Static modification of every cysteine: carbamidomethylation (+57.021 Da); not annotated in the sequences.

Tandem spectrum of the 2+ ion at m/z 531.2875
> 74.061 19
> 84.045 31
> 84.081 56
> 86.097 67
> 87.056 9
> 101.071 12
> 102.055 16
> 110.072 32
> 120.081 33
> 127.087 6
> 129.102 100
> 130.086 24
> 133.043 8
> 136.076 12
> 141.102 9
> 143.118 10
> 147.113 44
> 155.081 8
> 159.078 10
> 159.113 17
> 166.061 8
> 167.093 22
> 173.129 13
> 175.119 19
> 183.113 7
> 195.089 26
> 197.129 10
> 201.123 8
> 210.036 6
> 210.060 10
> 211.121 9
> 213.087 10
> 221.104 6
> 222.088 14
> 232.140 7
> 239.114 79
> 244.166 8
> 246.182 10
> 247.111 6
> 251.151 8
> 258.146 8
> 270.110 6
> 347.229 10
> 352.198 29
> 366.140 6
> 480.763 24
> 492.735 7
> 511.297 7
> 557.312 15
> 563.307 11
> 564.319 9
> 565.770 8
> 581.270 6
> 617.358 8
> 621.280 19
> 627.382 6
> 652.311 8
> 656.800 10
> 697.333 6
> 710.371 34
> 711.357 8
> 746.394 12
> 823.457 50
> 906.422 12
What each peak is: 129.102 (y1-18); 239.114 (b2); 86.097 (immonium L/I); 84.081 (immonium K-17); 823.457 (y7); 147.113 (y1); 710.371 (y6); 120.081 (immonium F); 110.072 (immonium H); 84.045 (immonium E-18); 352.198 (b3); 130.086 (y1-17); 480.763 (y8(2+)); 74.061 (a1); 102.055 (immonium E); 173.129 (int TV-28); 563.307 (y5); 347.229 (y3); 246.182 (y2); 211.121 (a2); 251.151 (int HL); 201.123 (int TV); 183.113 (int TV-18); 221.104 (b2-18); 697.333 (b6-18)
Best hit: THLFSETVK (very strong)
Modified residues: none; Calculated mass: 1060.5553 Da; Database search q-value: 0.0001; From protein: Uncharacterized protein (TGGT1_249970, S7V0B0); Protein positions: 133-141; Taxon: Toxoplasma gondii; Neutral mass: 1060.560 Da

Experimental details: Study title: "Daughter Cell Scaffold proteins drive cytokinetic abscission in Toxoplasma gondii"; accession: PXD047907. Origin (species): Toxoplasma gondii GT1. Tachyzoite lysates immunoprecipitated with anti-HA (Protein A beads); inputs urea/trypsin digested, IPs digested with iST kit (Trypsin/LysC); nanoLC C18 90 min gradient on Q Exactive HF, DDA top20 HCD. Sample conditions: material: tachyzoites. Proteolytic enzyme: trypsin.